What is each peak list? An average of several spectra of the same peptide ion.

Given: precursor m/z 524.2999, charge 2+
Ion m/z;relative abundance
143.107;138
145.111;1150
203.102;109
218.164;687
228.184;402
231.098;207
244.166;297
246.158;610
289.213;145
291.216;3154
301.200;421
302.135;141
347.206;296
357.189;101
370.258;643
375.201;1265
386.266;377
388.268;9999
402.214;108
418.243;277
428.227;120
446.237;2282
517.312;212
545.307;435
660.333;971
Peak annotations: tag ion 145.111; a1 218.164; b1 246.158; y1 291.216; a2 347.206; b2-H2O 357.189; y2-H2O 370.258; b2 375.201; y2 388.268; a3 418.243; b3-H2O 428.227; b3 446.237; a4 517.312; b4 545.307; b5 660.333
Proposed sequence: (itraq4)-TEAVDPK(itraq4) - 0.99
Mods: an iTRAQ 4-plex tag on the N-terminus and an iTRAQ 4-plex tag on K7
Calculated mass: 1046.5852 Da
Bond coverage: 6 of 6
Protein: Chlorophyll a-b binding protein CP29.2, chloroplastic (LHCB4.2, Q9XF88)
Organism: Arabidopsis thaliana
Stretches of unproven order: none

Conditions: Species of origin: Arabidopsis thaliana. Peptide fragmentation: HCD.